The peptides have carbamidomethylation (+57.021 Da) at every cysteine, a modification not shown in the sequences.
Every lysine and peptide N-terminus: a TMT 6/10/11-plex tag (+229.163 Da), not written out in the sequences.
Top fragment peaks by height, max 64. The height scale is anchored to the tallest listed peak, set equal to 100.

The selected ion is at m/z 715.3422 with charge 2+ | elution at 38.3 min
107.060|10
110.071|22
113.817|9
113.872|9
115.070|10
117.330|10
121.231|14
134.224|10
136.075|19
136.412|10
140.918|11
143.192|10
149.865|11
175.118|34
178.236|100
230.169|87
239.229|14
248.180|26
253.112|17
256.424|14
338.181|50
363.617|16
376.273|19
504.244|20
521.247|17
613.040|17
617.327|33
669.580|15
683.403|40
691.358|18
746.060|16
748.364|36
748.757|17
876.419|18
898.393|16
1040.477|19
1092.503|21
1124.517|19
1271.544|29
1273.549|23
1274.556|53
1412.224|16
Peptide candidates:
  CNLMQSEYR (prob. 99%)
Elemental formula: C56[13C]4H97N16[15N]O19S2
Calculated monoisotopic mass: 1428.6693 Da
Precursor error: +0.4 ppm
Matched intensity: 35%
Bond coverage: 7 of 8
From protein: t-SNARE coiled-coil homology domain-containing protein (STX4, A0ABI7XRM1)
Residues: 141-149
Protein's organism: Felis catus
Measured neutral mass: 1428.670 Da
Identified fragments: 175.118 is y1, 338.181 is y2, 1040.477 is y8, 504.244 is b2, 617.327 is b3, 748.364 is b4, 876.419 is b5, 1092.503 is b7, 136.075 is immonium Y, 230.169 is cleaved tag

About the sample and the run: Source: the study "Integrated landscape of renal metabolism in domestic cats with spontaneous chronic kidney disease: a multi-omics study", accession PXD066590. Biological source: Felis catus. The sample: material: kidney cortex. Proteins were proteolysed with trypsin. The instrument in this experiment was Orbitrap Fusion Lumos.